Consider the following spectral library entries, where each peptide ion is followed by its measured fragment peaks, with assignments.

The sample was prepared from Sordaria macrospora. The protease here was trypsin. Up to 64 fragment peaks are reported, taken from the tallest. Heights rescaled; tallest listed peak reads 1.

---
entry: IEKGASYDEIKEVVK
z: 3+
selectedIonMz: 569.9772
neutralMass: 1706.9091
mzs: [129.0657, 129.1021, 130.0862, 136.0754, 147.1123, 196.4981, 197.1280, 215.1383, 216.0979, 218.1494, 223.1066, 229.1181, 240.1336, 242.1479, 243.1327, 244.1650, 245.0750, 246.1808, 258.1445, 345.2502, 357.2124, 358.2366, 386.2382, 413.7524, 456.2792, 474.2913, 489.2590, 499.2844, 507.2552, 526.2756, 552.2726, 561.2773, 561.8005, 602.3876, 605.3199, 622.2790, 640.8379, 660.3408, 669.3488, 715.4699, 751.3267, 788.9102, 790.3872, 797.9169, 844.5087, 864.4103, 881.4338, 888.4899, 959.5404, 975.4328, 976.4612, 992.4717, 993.4464, 1053.5549, 1081.5605, 1092.5029, 1106.5188, 1122.6028, 1191.5914, 1209.6362, 1220.5994, 1319.6665, 1337.7034, 1465.7974]
intensities: [0.04, 1.00, 0.29, 0.14, 0.44, 0.05, 0.03, 0.50, 0.04, 0.03, 0.05, 0.04, 0.27, 0.03, 0.21, 0.04, 0.03, 0.17, 0.04, 0.09, 0.05, 0.05, 0.15, 0.05, 0.11, 0.14, 0.06, 0.03, 0.04, 0.07, 0.05, 0.05, 0.05, 0.25, 0.05, 0.07, 0.04, 0.06, 0.32, 0.15, 0.13, 0.08, 0.04, 0.15, 0.13, 0.20, 0.03, 0.03, 0.19, 0.09, 0.03, 0.03, 0.20, 0.04, 0.09, 0.09, 0.07, 0.10, 0.07, 0.11, 0.07, 0.06, 0.14, 0.64]
ann: ["internal-GA", "y1-18", "y1-17", "imm(Y)", "y1", null, null, "a2", "internal-GAS", null, null, "internal-EV", "internal-EK-18", null, "b2", null, "internal-DE", "y2", "internal-EK", "y3", "internal-KEV", "y6^2+", null, "y7-18^2+", "y4-18", "y4", null, "b5", null, null, null, null, "y9^2+", "y5", "y10^2+", null, "y11^2+", "y12-18^2+", "y12^2+", "y6", null, "y14-18^2+", null, "y14^2+", "y7", "b8", null, null, "y8", "b9-18", null, null, "b9", null, null, null, "b10", "y9", null, "y10", null, "y12-18", "y12", "y13"]
ID confidence: 0.99

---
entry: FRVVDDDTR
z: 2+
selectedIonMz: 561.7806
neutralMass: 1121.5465
mzs: [112.0868, 115.0863, 120.0809, 158.0920, 175.1186, 232.1403, 241.1292, 259.1395, 276.1662, 287.1503, 304.1753, 386.2188, 391.1938, 502.3137, 506.2204, 617.3405, 621.2482, 720.3191, 732.3681, 775.4083, 819.3794, 847.3938, 948.4492]
intensities: [0.02, 0.01, 0.05, 0.03, 0.07, 0.03, 0.01, 0.04, 1.00, 0.11, 0.04, 0.04, 0.05, 0.02, 0.07, 0.15, 0.02, 0.03, 0.13, 0.05, 0.09, 0.70, 0.01]
ann: ["imm(R-17)", null, "imm(F)", "y1-17", "y1", null, null, "y2-17", "y2", "b2-17", "b2", "b3-17", "y3", "b4", "y4", "b5", "y5", "y6", "b6", null, "y7", "b7", "b8"]
ID confidence: 0.99

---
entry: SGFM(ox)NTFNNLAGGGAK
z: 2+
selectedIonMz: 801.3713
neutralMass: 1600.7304
mzs: [120.0886, 129.1024, 130.0866, 133.0609, 136.0755, 147.1129, 175.1190, 190.0526, 198.0875, 201.1243, 214.0862, 229.1187, 259.0756, 262.0854, 274.1191, 275.1728, 292.1295, 295.1113, 332.1928, 388.1199, 389.2131, 420.1079, 439.1641, 460.2518, 503.2924, 536.1893, 557.2657, 573.2391, 573.3376, 590.2609, 619.2175, 637.2296, 687.3843, 688.3463, 720.8358, 744.4347, 769.3737, 783.4075, 784.3989, 807.4348, 873.4825, 900.4434, 931.4691, 948.4889, 985.5125, 1002.5439, 1031.5308, 1032.5103, 1038.0402, 1049.5391, 1056.5334, 1096.5525, 1097.5669, 1113.5110, 1129.5244, 1145.5710, 1146.5535, 1163.5774, 1164.5953, 1219.5641, 1246.6257, 1310.6145, 1338.6001, 1356.6056]
intensities: [0.09, 0.20, 0.09, 0.15, 0.17, 0.18, 0.13, 0.24, 0.05, 0.12, 0.17, 0.09, 0.07, 0.18, 0.09, 0.13, 0.66, 0.10, 0.19, 0.11, 0.72, 0.13, 0.27, 0.64, 0.06, 0.05, 0.15, 0.07, 0.27, 0.06, 0.07, 0.06, 0.33, 0.05, 0.05, 0.06, 0.07, 0.11, 0.07, 0.06, 0.09, 0.07, 0.06, 1.00, 0.13, 0.07, 0.12, 0.07, 0.05, 0.60, 0.13, 0.08, 0.21, 0.10, 0.06, 0.09, 0.25, 0.78, 0.09, 0.07, 0.09, 0.05, 0.07, 0.06]
ann: [null, "y1-18", "y1-17", null, null, "y1", null, null, null, "y2-17", null, null, null, "internal-M(ox)N", "b3-18", "y3", "b3", "internal-FM(ox)", "y4", null, "y5", null, "b4", "y6", null, null, null, null, "y7", "b6-64", null, "b6-17", "y8", null, "y14-17^2+", null, "precursor-64^2+", null, "y9-17", null, null, null, "y10-17", "y10", null, null, "y11-18", "y11-17", null, "y11", null, null, null, null, null, "y12-18", "y12-17", "y12", null, null, "y13-64", "y13", null, null]
ID confidence: 0.99

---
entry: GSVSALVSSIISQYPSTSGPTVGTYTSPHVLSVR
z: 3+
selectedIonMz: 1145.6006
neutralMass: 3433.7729
mzs: [272.1607, 361.2169, 366.1779, 371.2284, 379.1593, 380.1947, 384.1859, 398.2013, 402.1959, 440.2495, 474.2998, 479.2597, 497.2716, 515.2819, 566.2924, 573.3696, 584.3047, 596.3375, 598.3159, 614.3515, 640.3732, 683.3629, 709.3428, 727.3541, 779.3926, 807.4787, 835.9376, 865.4740, 883.4780, 894.5117, 895.5009, 995.5601, 1022.0300, 1103.5403, 1104.0619, 1150.5322, 1158.6052, 1159.5724, 1193.0792, 1211.0974, 1211.5930, 1259.6467, 1281.6195, 1316.6985, 1362.6721, 1368.2024, 1399.7592, 1411.2229, 1411.7030, 1461.2537, 1461.7346, 1515.7593, 1517.8069, 1613.8154, 1614.8361, 1670.8651, 1757.8971, 1768.7539, 1944.9471, 2024.0211, 2042.0460, 2043.9712, 2206.0684, 2534.2490]
intensities: [0.05, 0.11, 0.07, 0.10, 0.05, 0.05, 0.16, 0.06, 0.06, 0.09, 0.26, 0.11, 0.20, 0.17, 0.05, 0.09, 0.08, 0.22, 0.05, 0.12, 0.04, 0.05, 0.05, 0.06, 0.05, 0.59, 0.05, 0.07, 0.22, 0.23, 0.05, 0.33, 0.67, 0.27, 0.48, 0.06, 0.19, 0.22, 0.06, 0.07, 0.22, 0.07, 0.06, 1.00, 0.08, 0.07, 0.07, 0.09, 0.30, 0.17, 0.07, 0.07, 0.09, 0.21, 0.23, 0.46, 0.34, 0.07, 0.08, 0.17, 0.43, 0.07, 0.10, 0.61]
ann: ["internal-SAL", "y3", null, "internal-VSAL", "internal-SQY", null, "b5-18", null, "b5", null, "y4", null, "b6-18", "b6", null, "y5", null, "b7-18", null, "b7", null, "b8-18", null, null, null, "y7", "y16^2+", null, "b10-18", "y8", null, "y9", "y20^2+", "y21^2+", null, null, "y10", null, null, "y23^2+", null, "y11", null, "y12", null, null, null, "y27^2+", null, null, null, null, null, null, null, "y16", "y17", null, null, null, null, null, "y21", "y24"]
ID confidence: 0.99

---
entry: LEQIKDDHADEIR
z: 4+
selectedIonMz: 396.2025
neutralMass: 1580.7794
mzs: [110.0676, 129.0659, 129.1025, 136.0753, 147.0764, 158.0924, 175.1189, 196.8956, 197.1286, 212.1032, 214.1551, 215.1391, 223.0715, 236.0660, 240.0974, 241.0802, 242.1856, 243.1340, 253.0930, 258.1085, 271.1762, 288.2028, 322.1852, 325.1871, 346.6705, 353.1821, 359.1566, 360.1738, 399.2339, 402.1874, 417.2460, 424.7001, 446.2219, 451.1941, 468.2260, 472.2377, 484.2358, 485.7150, 490.2356, 496.2139, 532.2727, 554.1844, 581.3042, 596.3069, 603.3093, 609.3024, 682.2800, 711.3307, 720.3242, 740.3674, 811.3140, 820.3898, 837.4031, 848.3840, 855.3970, 952.4077, 970.4263, 1034.4496, 1080.4923, 1098.5300, 1165.5315, 1211.5989, 1321.6470, 1432.6683]
intensities: [0.35, 0.26, 0.41, 0.03, 0.07, 0.03, 0.30, 0.03, 0.06, 0.08, 0.03, 0.15, 0.06, 0.03, 0.31, 0.03, 0.06, 0.07, 0.09, 0.17, 0.06, 0.64, 0.10, 0.07, 0.06, 0.06, 0.08, 0.03, 0.03, 0.03, 0.32, 0.10, 0.02, 0.06, 0.07, 0.03, 0.33, 0.15, 0.04, 0.08, 0.78, 0.03, 0.07, 0.17, 1.00, 0.03, 0.03, 0.19, 0.03, 0.48, 0.08, 0.28, 0.06, 0.04, 0.35, 0.02, 0.24, 0.12, 0.09, 0.65, 0.05, 0.28, 0.30, 0.07]
ann: [null, null, null, null, null, "y1-17", "y1", null, null, null, null, "a2", null, null, "internal-EQ-18", null, "internal-IK", "b2", "internal-DH", "internal-EQ", "y2-17", "y2", null, null, null, "b3-18", "internal-KDD", null, "y3-18", null, "y3", null, null, null, null, "internal-IKDD", null, "y8^2+", "y12^3+", "internal-KDDH", "y4", null, null, null, "y5", null, null, null, null, "y6", null, null, null, null, "y7", "y8-18", "y8", null, null, null, null, "y10", "y11-18", null]
ID confidence: 0.99

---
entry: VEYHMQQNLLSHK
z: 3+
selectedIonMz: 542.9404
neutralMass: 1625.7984
mzs: [129.1023, 130.0865, 136.0757, 147.1124, 156.0770, 166.0607, 183.1128, 196.4227, 197.1028, 201.1230, 225.0981, 229.1180, 243.1075, 266.1606, 269.1060, 273.1340, 284.1027, 284.1710, 301.1291, 320.1716, 338.1817, 353.1931, 356.1910, 371.2035, 412.1615, 430.1717, 432.1704, 466.2777, 484.2870, 501.2446, 529.2375, 560.2272, 561.2144, 597.3704, 609.8030, 660.2841, 671.2637, 677.3025, 688.2847, 689.2739, 691.3319, 694.3774, 699.8511, 711.4133, 746.8502, 755.3605, 764.3669, 785.2976, 788.3375, 802.3263, 805.3654, 817.3333, 822.4463, 839.4674, 916.3887, 950.5020, 967.5287, 1013.4143, 1030.4399, 1081.5481, 1098.5728, 1099.5598, 1143.5049, 1235.6228]
intensities: [0.18, 0.13, 0.14, 0.19, 0.13, 0.08, 0.08, 0.07, 0.07, 1.00, 0.39, 0.63, 0.15, 0.24, 0.10, 0.15, 0.18, 0.43, 0.62, 0.08, 0.16, 0.12, 0.07, 0.66, 0.27, 0.36, 0.27, 0.15, 0.81, 0.10, 0.16, 0.15, 0.09, 0.34, 0.11, 0.22, 0.06, 0.05, 0.12, 0.16, 0.09, 0.09, 0.21, 0.41, 0.09, 0.13, 0.12, 0.06, 0.41, 0.15, 0.10, 0.14, 0.18, 0.15, 0.23, 0.22, 0.20, 0.08, 0.42, 0.19, 0.46, 0.12, 0.06, 0.26]
ann: ["y1-18", "y1-17", "imm(Y)", "y1", null, null, null, null, "internal-SH-28", "a2", "internal-SH", "b2", "internal-QN", "y2-18", "internal-HM", "internal-YH-28", null, "y2", "internal-YH", "internal-LSH-18", "internal-LSH", "y3-18", "internal-QNL", "y3", "internal-EYH-18", "internal-EYH", "internal-YHM", "y4-18", "y4", "a4", "b4", "internal-YHMQ", "internal-EYHM", "y5", "y10-17^2+", "b5", null, null, null, null, "y11-17^2+", "y6-17", "y11^2+", "y6", null, "y12-18^2+", "y12^2+", null, "b6", null, null, null, "y7-17", "y7", "b7", "y8-17", "y8", "b8-17", "b8", "y9-17", "y9", null, null, "y10"]
ID confidence: 0.99